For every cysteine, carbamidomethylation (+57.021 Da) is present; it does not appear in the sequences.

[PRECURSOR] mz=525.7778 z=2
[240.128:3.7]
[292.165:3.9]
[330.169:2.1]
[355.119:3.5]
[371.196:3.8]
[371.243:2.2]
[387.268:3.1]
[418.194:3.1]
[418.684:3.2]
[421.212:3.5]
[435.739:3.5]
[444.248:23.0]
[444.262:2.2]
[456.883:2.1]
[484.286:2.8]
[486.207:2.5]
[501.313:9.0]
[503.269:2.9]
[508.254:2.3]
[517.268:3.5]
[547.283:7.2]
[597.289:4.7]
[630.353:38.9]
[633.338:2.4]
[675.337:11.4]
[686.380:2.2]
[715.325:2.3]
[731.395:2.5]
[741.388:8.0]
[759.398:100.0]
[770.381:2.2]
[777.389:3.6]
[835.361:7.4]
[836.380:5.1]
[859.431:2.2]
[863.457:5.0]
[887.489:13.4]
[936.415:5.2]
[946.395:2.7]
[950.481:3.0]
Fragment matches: b2 at 292.17 | y6-H2O(2+) at 371.20 | y3 at 387.27 | b3 at 421.21 | y7-NH3(2+) at 435.74 | y7(2+) at 444.25 | y4-NH3 at 484.29 | y4 at 501.31 | p-NH3(2+) at 517.27 | y5 at 630.35 | y6-H2O at 741.39 | y6 at 759.40 | b6 at 777.39 | b7-NH3 at 859.43 | y7 at 887.49
Leading candidate: YKEENLVR (99%)
Mods: none | Calculated mass: 1049.5506 Da | Mass error: -9.0 ppm | Backbone bonds with an ion: 6 of 7 | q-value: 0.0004 | Organism: Homo sapiens | Observed mass: 1049.541 Da | Residues the ladder does not order: V7-R8

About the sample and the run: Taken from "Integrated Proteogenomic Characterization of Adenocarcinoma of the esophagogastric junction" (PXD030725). The biological material was derived from Homo sapiens. Sample conditions: material: esophagogastric junction tissue. Digest: trypsin. The instrument used was autoflex.